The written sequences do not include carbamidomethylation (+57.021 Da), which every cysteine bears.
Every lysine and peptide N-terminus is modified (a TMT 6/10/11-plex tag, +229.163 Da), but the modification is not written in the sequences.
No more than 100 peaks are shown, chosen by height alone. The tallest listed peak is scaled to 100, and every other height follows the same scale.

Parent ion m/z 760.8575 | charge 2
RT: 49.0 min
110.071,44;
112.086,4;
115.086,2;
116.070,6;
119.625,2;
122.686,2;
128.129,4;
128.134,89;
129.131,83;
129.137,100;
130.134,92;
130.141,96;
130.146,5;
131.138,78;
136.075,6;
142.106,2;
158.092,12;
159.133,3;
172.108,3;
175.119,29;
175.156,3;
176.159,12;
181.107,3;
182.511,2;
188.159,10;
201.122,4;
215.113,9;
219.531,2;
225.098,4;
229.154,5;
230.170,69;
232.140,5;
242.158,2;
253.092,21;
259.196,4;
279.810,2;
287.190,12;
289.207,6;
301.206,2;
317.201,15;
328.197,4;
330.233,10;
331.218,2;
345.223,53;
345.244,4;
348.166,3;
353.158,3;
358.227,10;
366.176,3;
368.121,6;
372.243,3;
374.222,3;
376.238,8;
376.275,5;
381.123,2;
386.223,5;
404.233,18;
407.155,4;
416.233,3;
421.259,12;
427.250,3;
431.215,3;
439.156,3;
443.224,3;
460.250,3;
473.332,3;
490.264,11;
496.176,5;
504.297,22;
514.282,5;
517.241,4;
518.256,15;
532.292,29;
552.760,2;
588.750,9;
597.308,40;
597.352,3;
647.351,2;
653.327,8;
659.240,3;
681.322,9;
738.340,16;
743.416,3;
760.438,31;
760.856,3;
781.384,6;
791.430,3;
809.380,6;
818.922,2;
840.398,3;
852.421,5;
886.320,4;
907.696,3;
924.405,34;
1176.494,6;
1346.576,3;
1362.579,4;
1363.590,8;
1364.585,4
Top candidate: GACYGADHDLGR
Assignment confidence: very high
Mods: only the fixed ones | Monoisotopic mass: 1519.7041 Da | Matched intensity: 77% | Cleavages seen: 11 of 11 | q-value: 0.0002 | Precursor neutral mass: 1519.700 Da
Peaks accounted for: 110.07 imm. H, 112.09 imm. R-NH3, 128.13 reporter ion, 128.13 reporter ion, 129.13 reporter ion, 129.14 reporter ion, 130.13 reporter ion, 130.14 reporter ion, 130.15 reporter ion, 131.14 reporter ion, 136.08 imm. Y, 158.09 y1-NH3, 175.12 y1, 215.11 y2-NH3, 225.10 int. DH-CO, 230.17 tag ion, 232.14 y2, 253.09 int. DH, 259.20 a1, 287.19 b1, 328.20 y3-NH3, 330.23 a2, 345.22 y3, 358.23 b2, 366.18 int. HDL, 368.12 int. DHD, 381.12 int. CYG, 407.16 int. YGAD, 439.16 int. ADHD, 443.22 y4-NH3, 460.25 y4, 490.26 a3, 518.26 b3, 588.75 b9++, 597.31 y5, 653.33 a4, 681.32 b4, 738.34 b5, 760.86 prec++, 781.38 a6, 809.38 b6, 840.40 y8, 924.41 b7, 1176.49 b9

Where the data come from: The sample analysed here came from Homo sapiens. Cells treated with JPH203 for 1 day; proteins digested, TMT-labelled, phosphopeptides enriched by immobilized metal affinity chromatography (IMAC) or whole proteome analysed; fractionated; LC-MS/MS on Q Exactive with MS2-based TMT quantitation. Recorded for this sample: strain: KKU-213; material: biliary tract cancer cells; extract: whole proteome. The proteins underwent trypsin digestion. MS used: Q Exactive.